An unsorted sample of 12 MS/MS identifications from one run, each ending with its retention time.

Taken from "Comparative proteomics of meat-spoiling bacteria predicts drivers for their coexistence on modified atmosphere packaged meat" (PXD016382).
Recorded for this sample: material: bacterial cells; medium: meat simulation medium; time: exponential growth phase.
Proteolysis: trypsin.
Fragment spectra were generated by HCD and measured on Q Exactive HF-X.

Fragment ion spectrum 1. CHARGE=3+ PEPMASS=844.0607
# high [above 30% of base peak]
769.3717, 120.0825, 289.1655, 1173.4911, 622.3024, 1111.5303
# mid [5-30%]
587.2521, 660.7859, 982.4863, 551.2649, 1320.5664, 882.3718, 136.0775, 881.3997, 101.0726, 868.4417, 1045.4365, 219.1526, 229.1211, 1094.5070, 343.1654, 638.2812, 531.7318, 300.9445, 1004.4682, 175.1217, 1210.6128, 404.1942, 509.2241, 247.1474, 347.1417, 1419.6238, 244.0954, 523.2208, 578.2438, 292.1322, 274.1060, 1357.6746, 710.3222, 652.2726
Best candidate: SGEINHDEYQFVENVFAFDNR (secure, 99%)
Peaks accounted for: 101.07 [Q immonium], 120.08 [F immonium], 136.08 [Y immonium], 175.12 [y1], 219.15 [FV-CO internal], 229.12 [VE internal], 244.10 [EN internal], 247.15 [FV internal], 274.11 [b3], 289.17 [y2], 292.13 [YQ internal], 343.17 [VEN internal], 404.19 [y3], 523.22 [b9(2+)], 551.26 [y4], 578.24 [b10-H2O(2+)], 587.25 [b10(2+)], 622.30 [y5], 652.27 [b11-NH3(2+)], 660.79 [b11(2+)], 710.32 [b12(2+)], 769.37 [y6], 868.44 [y7], 881.40 [b15(2+)], 882.37 [b8], 982.49 [y8], 1045.44 [b9], 1094.51 [y9-NH3], 1111.53 [y9], 1173.49 [b10], 1320.57 [b11], 1357.67 [y11], 1419.62 [b12]
Elution time: 58.9 minutes

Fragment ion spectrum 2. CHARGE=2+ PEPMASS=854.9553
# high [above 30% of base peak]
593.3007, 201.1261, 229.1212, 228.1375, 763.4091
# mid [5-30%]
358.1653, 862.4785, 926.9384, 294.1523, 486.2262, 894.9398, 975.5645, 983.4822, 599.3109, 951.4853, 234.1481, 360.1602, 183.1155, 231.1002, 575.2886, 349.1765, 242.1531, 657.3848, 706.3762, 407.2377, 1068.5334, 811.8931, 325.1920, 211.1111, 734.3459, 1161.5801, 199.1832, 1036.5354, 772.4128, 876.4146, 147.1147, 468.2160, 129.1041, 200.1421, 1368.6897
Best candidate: LNLDDYLVGIPFDSK (secure, 99%)
Peaks accounted for: 129.10 [y1-H2O], 147.11 [y1], 200.14 [a2], 201.13 [LD-CO internal], 211.11 [b2-NH3], 228.14 [b2], 229.12 [LD internal], 234.15 [y2], 349.18 [y3], 360.16 [PFD internal], 575.29 [y5-H2O], 593.30 [y5], 734.35 [b6], 763.41 [y7], 862.48 [y8], 975.56 [y9], 1368.69 [y12]
Elution time: 63.1 minutes

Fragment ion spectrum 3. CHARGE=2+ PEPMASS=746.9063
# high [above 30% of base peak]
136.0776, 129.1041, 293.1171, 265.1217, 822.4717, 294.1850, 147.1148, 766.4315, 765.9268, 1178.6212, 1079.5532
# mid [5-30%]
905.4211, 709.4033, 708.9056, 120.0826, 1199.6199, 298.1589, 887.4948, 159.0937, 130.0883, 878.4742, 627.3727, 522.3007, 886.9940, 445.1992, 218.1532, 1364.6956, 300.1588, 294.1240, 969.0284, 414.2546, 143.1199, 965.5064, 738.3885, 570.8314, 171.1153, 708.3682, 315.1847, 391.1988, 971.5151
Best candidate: KWVNSGIADLDFK (secure, 99%)
Peaks accounted for: 120.08 [F immonium], 129.10 [y1-H2O], 130.09 [y1-NH3], 147.11 [y1], 159.09 [W immonium], 294.19 [y2], 298.16 [b2-NH3], 300.16 [IAD internal], 315.18 [b2], 391.20 [y3-H2O], 414.25 [b3], 522.30 [y4], 708.37 [y6], 738.39 [precursor-NH3(2+)], 878.47 [y8], 965.51 [y9], 971.52 [b9], 1079.55 [y10], 1178.62 [y11], 1199.62 [b11], 1364.70 [y12]
Elution time: 50.1 minutes

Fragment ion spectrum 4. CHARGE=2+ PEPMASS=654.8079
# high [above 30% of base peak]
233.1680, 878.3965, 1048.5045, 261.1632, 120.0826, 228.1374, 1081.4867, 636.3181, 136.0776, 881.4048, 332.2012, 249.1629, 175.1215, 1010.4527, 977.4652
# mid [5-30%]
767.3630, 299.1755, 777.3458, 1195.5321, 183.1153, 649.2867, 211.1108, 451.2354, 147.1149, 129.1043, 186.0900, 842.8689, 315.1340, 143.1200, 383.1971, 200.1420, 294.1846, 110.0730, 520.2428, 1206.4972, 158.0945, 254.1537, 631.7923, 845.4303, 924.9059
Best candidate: INAENMGQFER (probable, 90%)
Peaks accounted for: 120.08 [F immonium], 158.09 [y1-NH3], 175.12 [y1], 186.09 [NA internal], 200.14 [a2], 211.11 [b2-NH3], 228.14 [b2], 299.18 [b3], 315.13 [NAE internal], 451.24 [y3], 636.32 [y5], 767.36 [y6], 881.40 [y7], 1010.45 [y8], 1081.49 [y9], 1195.53 [y10]
Probably co-isolated: FLAVTQEETDR, charge 2, m/z 654.84; its peaks: 261.16 [b2], 332.20 [b3], 520.24 [y4], 649.29 [y5], 777.35 [y6], 878.40 [y7], 977.47 [y8], 1048.50 [y9]
Elution time: 39.8 minutes

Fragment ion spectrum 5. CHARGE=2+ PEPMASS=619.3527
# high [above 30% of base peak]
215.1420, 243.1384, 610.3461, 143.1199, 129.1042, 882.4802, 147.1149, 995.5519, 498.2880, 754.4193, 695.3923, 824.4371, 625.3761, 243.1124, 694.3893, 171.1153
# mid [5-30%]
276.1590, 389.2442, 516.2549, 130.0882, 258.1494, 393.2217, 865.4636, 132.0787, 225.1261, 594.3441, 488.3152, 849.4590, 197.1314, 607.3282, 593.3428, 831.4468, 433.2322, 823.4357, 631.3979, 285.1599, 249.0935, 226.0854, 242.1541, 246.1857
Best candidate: ELIQEHVIEK (secure, 99%)
Peaks accounted for: 129.10 [y1-H2O], 130.09 [y1-NH3], 147.11 [y1], 215.14 [a2], 225.13 [b2-H2O], 242.15 [IQ internal], 243.14 [b2], 258.15 [y2-H2O], 276.16 [y2], 389.24 [y3], 433.23 [y7-NH3(2+)], 488.32 [y4], 498.29 [y8(2+)], 610.35 [precursor-H2O(2+)], 625.38 [y5], 754.42 [y6], 831.45 [b7-H2O], 849.46 [b7], 882.48 [y7]
Probably co-isolated: GLNQETSIM[+15.9949]VK, charge 2, m/z 618.33; its peaks: 171.12 [b2], 246.19 [y2], 285.16 [b3], 393.22 [y3], 593.34 [y5], 694.39 [y6], 823.44 [y7]
Elution time: 36.9 minutes

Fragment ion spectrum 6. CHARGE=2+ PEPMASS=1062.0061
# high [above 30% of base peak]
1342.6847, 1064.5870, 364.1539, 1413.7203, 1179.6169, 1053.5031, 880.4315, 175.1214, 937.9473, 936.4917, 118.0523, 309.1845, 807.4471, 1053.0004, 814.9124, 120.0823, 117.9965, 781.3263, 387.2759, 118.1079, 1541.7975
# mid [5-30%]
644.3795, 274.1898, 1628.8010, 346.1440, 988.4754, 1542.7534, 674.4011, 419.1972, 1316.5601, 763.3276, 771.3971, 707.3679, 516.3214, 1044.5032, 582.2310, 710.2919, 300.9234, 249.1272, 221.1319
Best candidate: FTDMSQAYDKEYQEIVR (secure, 99%)
Peaks accounted for: 120.08 [F immonium], 175.12 [y1], 221.13 [a2], 249.13 [b2], 274.19 [y2], 346.14 [b3-H2O], 364.15 [b3], 387.28 [y3], 516.32 [y4], 582.23 [b5], 644.38 [y5], 707.37 [y11(2+)], 710.29 [b6], 771.40 [y12(2+)], 781.33 [b7], 807.45 [y6], 814.91 [y13(2+)], 880.43 [y14(2+)], 936.49 [y7], 937.95 [y15(2+)], 988.48 [y16(2+)], 1053.00 [precursor-H2O(2+)], 1053.50 [precursor-NH3(2+)], 1064.59 [y8], 1179.62 [y9], 1316.56 [b11], 1342.68 [y10], 1413.72 [y11], 1628.80 [y13]
Elution time: 49.2 minutes

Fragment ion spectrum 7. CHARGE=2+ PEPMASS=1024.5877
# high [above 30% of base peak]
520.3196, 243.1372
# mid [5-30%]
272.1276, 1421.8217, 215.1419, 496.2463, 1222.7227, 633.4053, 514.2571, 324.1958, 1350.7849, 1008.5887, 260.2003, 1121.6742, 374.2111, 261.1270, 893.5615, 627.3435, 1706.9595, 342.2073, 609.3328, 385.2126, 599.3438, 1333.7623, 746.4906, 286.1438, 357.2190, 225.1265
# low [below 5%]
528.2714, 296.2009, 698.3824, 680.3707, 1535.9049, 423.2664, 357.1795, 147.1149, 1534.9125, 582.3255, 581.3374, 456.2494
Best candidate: ELVGDIAQTLDFLLPYLK (secure, 99%)
Peaks accounted for: 147.11 [y1], 215.14 [a2], 225.13 [b2-H2O], 243.14 [b2], 260.20 [y2], 261.13 [PY internal], 272.13 [VGD internal], 286.14 [GDI internal], 324.20 [b3-H2O], 342.21 [b3], 357.18 [GDIA internal], 374.21 [LPY internal], 385.21 [LVGD internal], 423.27 [y3], 496.25 [b5-H2O], 514.26 [b5], 520.32 [y4], 599.34 [a6], 609.33 [b6-H2O], 627.34 [b6], 633.41 [y5], 680.37 [b7-H2O], 698.38 [b7], 746.49 [y6], 893.56 [y7], 1008.59 [y8], 1121.67 [y9], 1222.72 [y10], 1333.76 [y11-NH3], 1350.78 [y11], 1421.82 [y12], 1534.91 [y13], 1535.90 [y13 isotope], 1706.96 [y15]
Elution time: 69.4 minutes

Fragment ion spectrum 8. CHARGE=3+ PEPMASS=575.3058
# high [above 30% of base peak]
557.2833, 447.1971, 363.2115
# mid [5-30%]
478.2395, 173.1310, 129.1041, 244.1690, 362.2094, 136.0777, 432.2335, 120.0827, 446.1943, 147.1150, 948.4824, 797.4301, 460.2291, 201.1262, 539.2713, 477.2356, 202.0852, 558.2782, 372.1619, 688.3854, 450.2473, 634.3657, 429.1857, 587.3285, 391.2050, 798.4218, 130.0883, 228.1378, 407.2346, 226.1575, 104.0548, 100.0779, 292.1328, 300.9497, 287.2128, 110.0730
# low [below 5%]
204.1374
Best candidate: SNFHDKVVYQVYPK (secure, 99%)
Peaks accounted for: 110.07 [H immonium], 120.08 [F immonium], 129.10 [y1-H2O], 130.09 [y1-NH3], 136.08 [Y immonium], 147.12 [y1], 202.09 [b2], 226.16 [y2-H2O], 244.17 [y2], 391.21 [VYQ internal], 407.23 [y3], 634.37 [y5], 688.39 [y11(2+)], 797.43 [y6]
Elution time: 37.3 minutes

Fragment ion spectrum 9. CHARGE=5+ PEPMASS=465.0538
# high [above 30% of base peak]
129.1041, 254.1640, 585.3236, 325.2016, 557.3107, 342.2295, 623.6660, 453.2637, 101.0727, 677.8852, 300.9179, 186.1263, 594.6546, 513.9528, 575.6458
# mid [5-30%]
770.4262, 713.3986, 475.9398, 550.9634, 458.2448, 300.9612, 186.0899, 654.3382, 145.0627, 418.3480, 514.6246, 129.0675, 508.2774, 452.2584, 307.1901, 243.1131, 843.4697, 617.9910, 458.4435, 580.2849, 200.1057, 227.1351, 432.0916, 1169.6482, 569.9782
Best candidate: RPAQSGGQNAGKPTQTGKPAQNK (secure, 99%)
Peaks accounted for: 101.07 [Q immonium], 129.07 [AG internal], 129.10 [y1-H2O], 145.06 [SG internal], 186.09 [GQ internal], 186.13 [GK internal], 200.11 [AQ internal], 227.14 [b4(2+)], 243.11 [QN internal], 254.16 [b2], 307.19 [b3-H2O], 325.20 [b3], 452.26 [y13(3+)], 453.26 [b4], 475.94 [y14(3+)], 513.95 [y15(3+)], 557.31 [y5], 575.65 [y17(3+)], 580.28 [b6-NH3], 585.32 [y11(2+)], 594.65 [y18(3+)], 623.67 [y19(3+)], 654.34 [b7], 677.89 [y13(2+)], 713.40 [y14(2+)], 770.43 [y15(2+)], 843.47 [y8], 1169.65 [y11]
Elution time: 19.0 minutes

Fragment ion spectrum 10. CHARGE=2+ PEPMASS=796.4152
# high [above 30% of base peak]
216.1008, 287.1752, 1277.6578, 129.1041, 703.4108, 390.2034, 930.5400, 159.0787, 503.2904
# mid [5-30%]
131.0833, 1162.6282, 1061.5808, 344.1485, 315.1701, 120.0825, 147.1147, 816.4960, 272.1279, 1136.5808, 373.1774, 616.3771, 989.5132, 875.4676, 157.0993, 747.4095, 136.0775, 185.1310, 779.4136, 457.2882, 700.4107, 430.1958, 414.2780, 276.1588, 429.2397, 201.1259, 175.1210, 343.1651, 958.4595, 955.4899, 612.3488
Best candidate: SAGVDTMNLSLLNEK (secure, 99%)
Peaks accounted for: 129.10 [y1-H2O], 131.08 [a2], 147.11 [y1], 157.10 [GV internal], 159.08 [b2], 201.13 [LS internal], 216.10 [b3], 272.13 [GVD internal], 276.16 [y2], 287.18 [a4], 315.17 [b4], 343.17 [AGVD internal], 373.18 [y3-NH3], 390.20 [y3], 430.20 [b5], 503.29 [y4], 616.38 [y5], 703.41 [y6], 816.50 [y7], 930.54 [y8], 1061.58 [y9], 1162.63 [y10], 1277.66 [y11]
Elution time: 52.9 minutes

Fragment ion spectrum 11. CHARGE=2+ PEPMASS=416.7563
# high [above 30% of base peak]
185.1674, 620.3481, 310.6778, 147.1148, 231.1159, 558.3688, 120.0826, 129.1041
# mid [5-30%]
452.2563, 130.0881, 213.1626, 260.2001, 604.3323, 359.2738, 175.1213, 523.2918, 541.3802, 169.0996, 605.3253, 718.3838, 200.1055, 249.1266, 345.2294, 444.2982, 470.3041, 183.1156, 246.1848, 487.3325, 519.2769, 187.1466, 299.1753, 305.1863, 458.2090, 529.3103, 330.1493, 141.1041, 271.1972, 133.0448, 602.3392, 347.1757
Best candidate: VIPAFGTK (secure, 99%)
Peaks accounted for: 120.08 [F immonium], 129.10 [y1-H2O], 130.09 [y1-NH3], 141.10 [PA-CO internal], 147.11 [y1], 169.10 [PA internal], 185.17 [a2], 213.16 [b2], 305.19 [y3], 310.68 [y6(2+)], 452.26 [y4], 523.29 [y5], 602.34 [y6-H2O], 620.35 [y6]
Elution time: 40.7 minutes

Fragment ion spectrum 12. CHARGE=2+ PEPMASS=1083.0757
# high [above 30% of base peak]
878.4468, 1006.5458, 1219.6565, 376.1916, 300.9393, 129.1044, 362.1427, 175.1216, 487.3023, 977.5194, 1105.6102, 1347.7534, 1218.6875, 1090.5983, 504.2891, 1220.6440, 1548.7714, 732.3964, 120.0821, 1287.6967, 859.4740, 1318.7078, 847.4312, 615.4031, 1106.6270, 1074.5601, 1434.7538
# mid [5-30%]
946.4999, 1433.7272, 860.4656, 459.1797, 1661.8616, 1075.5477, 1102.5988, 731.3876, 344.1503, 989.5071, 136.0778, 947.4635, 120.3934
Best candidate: KLFDLDDVELVFEDQALR (secure, 99%)
Peaks accounted for: 120.08 [F immonium], 175.12 [y1], 344.15 [DLD internal], 376.19 [LFD internal], 459.18 [DLDD internal], 487.30 [y4], 504.29 [b4], 731.39 [y6], 732.40 [b6], 847.43 [b7], 878.45 [y7], 946.50 [b8], 977.52 [y8], 1074.56 [precursor-NH3(2+)], 1075.55 [b9], 1090.60 [y9], 1219.66 [y10], 1287.70 [b11], 1318.71 [y11], 1433.73 [y12], 1434.75 [b12], 1548.77 [y13], 1661.86 [y14]
Elution time: 65.4 minutes